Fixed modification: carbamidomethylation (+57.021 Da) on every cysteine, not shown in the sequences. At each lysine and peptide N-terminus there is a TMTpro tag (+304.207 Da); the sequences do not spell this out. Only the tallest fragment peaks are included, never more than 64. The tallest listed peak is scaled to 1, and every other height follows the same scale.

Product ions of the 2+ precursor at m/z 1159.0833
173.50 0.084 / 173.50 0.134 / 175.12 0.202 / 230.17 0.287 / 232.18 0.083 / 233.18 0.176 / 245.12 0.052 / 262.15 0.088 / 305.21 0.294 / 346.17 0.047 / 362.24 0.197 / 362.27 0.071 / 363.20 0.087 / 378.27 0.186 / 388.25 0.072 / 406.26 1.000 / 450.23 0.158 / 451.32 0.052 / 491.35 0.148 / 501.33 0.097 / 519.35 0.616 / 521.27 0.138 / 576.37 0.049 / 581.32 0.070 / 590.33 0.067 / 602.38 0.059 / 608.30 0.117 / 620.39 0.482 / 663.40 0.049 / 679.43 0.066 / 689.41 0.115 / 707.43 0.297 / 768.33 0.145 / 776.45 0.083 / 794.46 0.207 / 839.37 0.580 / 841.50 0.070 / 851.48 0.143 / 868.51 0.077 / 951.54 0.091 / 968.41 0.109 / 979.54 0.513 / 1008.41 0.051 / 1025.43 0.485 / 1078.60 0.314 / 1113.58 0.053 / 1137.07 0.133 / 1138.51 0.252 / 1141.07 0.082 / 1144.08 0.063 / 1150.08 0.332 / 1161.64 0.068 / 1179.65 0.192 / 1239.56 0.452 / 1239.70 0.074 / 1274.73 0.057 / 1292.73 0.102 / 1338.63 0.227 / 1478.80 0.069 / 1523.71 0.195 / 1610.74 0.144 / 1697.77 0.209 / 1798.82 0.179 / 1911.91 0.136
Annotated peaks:
m/z 175.12: y1
m/z 262.15: y2
m/z 363.20: y3
m/z 450.23: y4
m/z 521.27: y5
m/z 608.30: y6
m/z 768.33: y7
m/z 839.37: y8
m/z 968.41: y9
m/z 1025.43: y10
m/z 1138.51: y11
m/z 1239.56: y12
m/z 1338.63: y13
m/z 1523.71: y15
m/z 1610.74: y16
m/z 1697.77: y17
m/z 1798.82: y18
m/z 1911.91: y19
m/z 406.26: b1
m/z 519.35: b2
m/z 620.39: b3
m/z 707.43: b4
m/z 794.46: b5
m/z 851.48: b6
m/z 979.54: b7
m/z 1078.60: b8
m/z 1179.65: b9
m/z 1292.73: b10
m/z 1478.80: b12
m/z 245.12: y2-NH3
m/z 346.17: y3-NH3
m/z 1008.41: y10-NH3
m/z 501.33: b2-H2O
m/z 602.38: b3-H2O
m/z 689.41: b4-H2O
m/z 776.45: b5-H2O
m/z 1161.64: b9-H2O
m/z 1274.73: b10-H2O
m/z 378.27: a1
m/z 491.35: a2
m/z 679.43: a4
m/z 951.54: a7
m/z 1150.08: precursor-H2O++
m/z 305.21: tag ion
Proposed peptide: TLTSSGQVTLGEACSASTSR
Est. probability: 99%
Molecular formula: C87[13C]7H162N26[15N]2O37S | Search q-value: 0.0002 | Organism: Rattus norvegicus | Stretches of unproven order: none

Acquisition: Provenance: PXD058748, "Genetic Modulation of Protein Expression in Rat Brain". The material is from Rattus norvegicus. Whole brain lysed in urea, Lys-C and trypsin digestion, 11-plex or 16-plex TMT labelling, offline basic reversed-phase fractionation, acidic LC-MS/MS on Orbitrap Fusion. Sample conditions: material: whole brain. Enzyme used for proteolysis: trypsin. Instrument: Orbitrap Fusion (fragmentation by HCD).